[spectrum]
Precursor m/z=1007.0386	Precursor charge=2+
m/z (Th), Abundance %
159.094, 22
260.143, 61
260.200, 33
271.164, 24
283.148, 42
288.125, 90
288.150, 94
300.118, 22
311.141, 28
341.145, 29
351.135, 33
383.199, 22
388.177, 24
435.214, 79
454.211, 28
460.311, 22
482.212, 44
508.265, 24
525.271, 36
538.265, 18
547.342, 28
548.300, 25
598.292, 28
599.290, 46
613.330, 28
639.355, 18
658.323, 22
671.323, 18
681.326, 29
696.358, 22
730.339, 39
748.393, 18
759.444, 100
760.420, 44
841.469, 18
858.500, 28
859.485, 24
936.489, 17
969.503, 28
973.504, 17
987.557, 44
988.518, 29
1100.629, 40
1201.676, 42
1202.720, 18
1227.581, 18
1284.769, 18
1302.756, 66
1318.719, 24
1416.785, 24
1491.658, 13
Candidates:
1. TWFYITTIEVPDSSILK 90%
Precursor mass error: +6.0 ppm | Share of listed intensity explained: 30% | Bond coverage: 9 of 16 | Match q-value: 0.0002 | From protein: DENN domain-containing protein 10 (DENND10, Q8TCE6) | Position in protein: 67-83 | Order not shown by the fragments: T1-F3, Y4-T6, P11-D12, S14-I15, L16-K17
Fragment matches: y2 = 260.200 | y4 = 460.311 | y5 = 547.342 | y7 = 759.444 | y8 = 858.500 | y9 = 987.557 | y10 = 1100.629 | y11 = 1201.676 | b3 = 435.214 | y8-NH3 = 841.469 | a2 = 260.143 | imm(W) = 159.094

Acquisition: The sample material stems from Homo sapiens. Deep one-shot shotgun proteome profiling of an adult human dermal fibroblast cell line using a two-meter monolithic silica C18 capillary column without prefractionation. Triplicate measurements were merged to build a customised protein database for a project on iPS cells. The peptides come from proteins digested with trypsin. The instrument used was TripleTOF 5600.